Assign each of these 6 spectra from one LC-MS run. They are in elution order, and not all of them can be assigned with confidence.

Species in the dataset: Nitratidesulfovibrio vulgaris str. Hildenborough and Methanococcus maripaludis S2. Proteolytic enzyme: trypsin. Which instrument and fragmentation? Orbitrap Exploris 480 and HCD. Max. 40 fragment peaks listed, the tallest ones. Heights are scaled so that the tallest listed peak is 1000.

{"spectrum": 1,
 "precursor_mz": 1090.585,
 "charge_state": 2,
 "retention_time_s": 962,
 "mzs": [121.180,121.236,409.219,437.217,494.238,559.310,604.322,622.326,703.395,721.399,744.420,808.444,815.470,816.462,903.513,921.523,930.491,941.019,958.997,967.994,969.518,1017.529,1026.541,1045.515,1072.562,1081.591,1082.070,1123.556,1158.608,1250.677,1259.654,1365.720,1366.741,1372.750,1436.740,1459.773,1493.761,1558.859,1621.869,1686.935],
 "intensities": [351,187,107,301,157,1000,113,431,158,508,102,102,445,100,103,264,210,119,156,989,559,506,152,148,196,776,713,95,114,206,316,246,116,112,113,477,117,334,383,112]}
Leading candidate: LEGHGKVSITLDDAGKPTDVK (99%)
Modified residues: none | Molecular formula: C94H158N26O33 | Explained intensity: 90% | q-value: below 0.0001 | Neutral mass: 2179.155 Da
Interpreted peaks:
- 559.310: y5
- 744.420: y7
- 815.470: y8
- 930.491: y9
- 1045.515: y10
- 1158.608: y11
- 1259.654: y12
- 1372.750: y13
- 1459.773: y14
- 1558.859: y15
- 1686.935: y16
- 941.019: y18 2+
- 969.518: y19 2+
- 437.217: b4
- 494.238: b5
- 622.326: b6
- 721.399: b7
- 808.444: b8
- 921.523: b9
- 1250.677: b12
- 1365.720: b13
- 1436.740: b14
- 1493.761: b15
- 1621.869: b16
- 967.994: b19 2+
- 1017.529: b20 2+
- 604.322: b6-H2O
- 703.395: b7-H2O
- 903.513: b9-H2O
- 958.997: b19-H2O 2+
- 409.219: a4
- 1081.591: parent-H2O 2+
- 1082.070: parent-NH3 2+

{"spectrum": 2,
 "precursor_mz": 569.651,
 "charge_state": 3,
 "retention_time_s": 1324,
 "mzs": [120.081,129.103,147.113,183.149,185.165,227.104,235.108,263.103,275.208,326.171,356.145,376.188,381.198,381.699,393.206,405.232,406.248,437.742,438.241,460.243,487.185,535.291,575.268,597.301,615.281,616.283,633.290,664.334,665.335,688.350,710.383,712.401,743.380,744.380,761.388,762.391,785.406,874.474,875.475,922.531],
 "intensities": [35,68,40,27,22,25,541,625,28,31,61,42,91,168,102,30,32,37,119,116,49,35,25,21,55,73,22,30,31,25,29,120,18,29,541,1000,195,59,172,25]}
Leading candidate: VLNKADAPLPLDPSEK (90%)
Modified residues: none | Molecular formula: C76H127N19O25 | Explained intensity: 16% | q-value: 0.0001 | Neutral mass: 1705.931 Da
Interpreted peaks:
- 147.113: y1
- 460.243: y4
- 575.268: y5
- 688.350: y6
- 785.406: y7
- 393.206: y7 2+
- 712.401: b7
- 405.232: b8 2+
- 922.531: b9
- 129.103: y1-H2O
- 185.165: a2

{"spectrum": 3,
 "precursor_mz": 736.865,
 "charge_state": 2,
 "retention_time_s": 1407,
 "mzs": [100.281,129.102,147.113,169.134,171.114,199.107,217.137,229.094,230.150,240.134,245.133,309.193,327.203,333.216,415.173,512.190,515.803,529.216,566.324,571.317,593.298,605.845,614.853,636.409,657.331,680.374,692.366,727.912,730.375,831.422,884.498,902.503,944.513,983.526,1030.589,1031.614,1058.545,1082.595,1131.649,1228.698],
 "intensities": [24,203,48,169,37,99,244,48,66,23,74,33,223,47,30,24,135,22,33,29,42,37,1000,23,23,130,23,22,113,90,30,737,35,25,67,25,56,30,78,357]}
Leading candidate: NNWNITPVDSNAK (90%)
Modified residues: none | Molecular formula: C63H97N19O22 | Explained intensity: 15% | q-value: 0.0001 | Neutral mass: 1471.715 Da
Interpreted peaks:
- 147.113: y1
- 730.375: y7
- 831.422: y8
- 944.513: y9
- 1058.545: y10
- 229.094: b2
- 415.173: b3
- 529.216: b4
- 129.102: y1-H2O
- 512.190: b4-NH3
Likely co-fragmented peptide: LMPTKPLVMESVK (2+, m/z 736.92): b2 245.133, y3 333.216, y5 593.298, y6 692.366, y8 902.503, y10 1131.649, y11 1228.698

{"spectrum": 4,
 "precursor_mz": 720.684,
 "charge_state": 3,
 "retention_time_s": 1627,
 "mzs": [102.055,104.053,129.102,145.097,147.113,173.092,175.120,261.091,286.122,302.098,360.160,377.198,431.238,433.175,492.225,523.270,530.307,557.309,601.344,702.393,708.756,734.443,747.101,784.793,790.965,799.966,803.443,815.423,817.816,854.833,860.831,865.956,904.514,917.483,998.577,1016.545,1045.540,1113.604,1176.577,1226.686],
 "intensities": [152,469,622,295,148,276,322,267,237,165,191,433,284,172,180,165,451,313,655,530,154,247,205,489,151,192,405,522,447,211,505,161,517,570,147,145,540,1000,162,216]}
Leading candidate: DGEQTPGVSLMPDQKMDIAK (90%)
Modified residues: none | Molecular formula: C90H150N24O33S2 | Explained intensity: 22% | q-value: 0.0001 | Neutral mass: 2159.030 Da
Interpreted peaks:
- 147.113: y1
- 1045.540: y9
- 523.270: y9 2+
- 1176.577: y10
- 815.423: y15 2+
- 302.098: b3
- 129.102: y1-H2O
- 102.055: E immonium
- 104.053: M immonium
Likely co-fragmented peptide: ATMEVLDKETGKIIKLPVNTTAVNAAR (4+, m/z 721.66): b2 173.092, y1 175.120, y4 431.238, b4 433.175, y5 530.307, y6 601.344, y7 702.393, y8 803.443, y9 917.483, y10 1016.545, y11 1113.604, y12 1226.686

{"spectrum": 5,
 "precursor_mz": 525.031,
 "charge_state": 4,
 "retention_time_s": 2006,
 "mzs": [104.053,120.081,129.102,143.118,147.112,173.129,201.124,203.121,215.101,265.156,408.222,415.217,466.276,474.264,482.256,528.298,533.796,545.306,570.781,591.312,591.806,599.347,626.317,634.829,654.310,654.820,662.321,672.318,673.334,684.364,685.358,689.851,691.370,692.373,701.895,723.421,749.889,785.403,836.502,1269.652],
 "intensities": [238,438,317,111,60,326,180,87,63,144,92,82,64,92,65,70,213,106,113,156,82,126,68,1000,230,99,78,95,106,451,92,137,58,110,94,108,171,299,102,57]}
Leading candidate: SLVDLAMVSDTELEKYRK (99%)
Modified residues: none | Molecular formula: C91H153N23O31S | Explained intensity: 64% | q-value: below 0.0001 | Neutral mass: 2096.095 Da
Interpreted peaks:
- 147.112: y1
- 466.276: y3
- 723.421: y5
- 836.502: y6
- 533.796: y8 2+
- 591.312: y9 2+
- 634.829: y10 2+
- 684.364: y11 2+
- 749.889: y12 2+
- 785.403: y13 2+
- 201.124: b2
- 415.217: b4
- 528.298: b5
- 599.347: b6
- 129.102: y1-H2O
- 474.264: y7-H2O 2+
- 626.317: y10-NH3 2+
- 173.129: a2
- 215.101: int VD
- 104.053: M immonium

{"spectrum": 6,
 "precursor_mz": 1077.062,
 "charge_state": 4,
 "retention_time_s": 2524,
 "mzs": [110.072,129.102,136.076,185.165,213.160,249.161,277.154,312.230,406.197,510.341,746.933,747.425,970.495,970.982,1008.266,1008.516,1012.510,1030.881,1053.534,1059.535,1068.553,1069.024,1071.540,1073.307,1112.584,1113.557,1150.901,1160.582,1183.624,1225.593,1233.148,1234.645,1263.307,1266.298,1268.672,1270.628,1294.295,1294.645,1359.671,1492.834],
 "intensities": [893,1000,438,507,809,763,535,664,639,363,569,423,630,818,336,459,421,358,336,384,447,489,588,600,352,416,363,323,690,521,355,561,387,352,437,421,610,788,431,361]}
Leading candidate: YIEISGYKGTVNELEKDPEFYLSHPLGILDTTGDIHLK (60%); none of these (40%)
Neutral mass: 4304.219 Da
Interpreted peaks:
- 510.341: y4
- 1492.834: y14
- 746.933: y14 2+
- 1183.624: y21 2+
- 277.154: b2
- 406.197: b3
- 1112.584: b10
- 970.495: b17 2+
- 1008.516: b26 3+
- 129.102: y1-H2O
- 249.161: a2
- 110.072: H immonium
- 136.076: Y immonium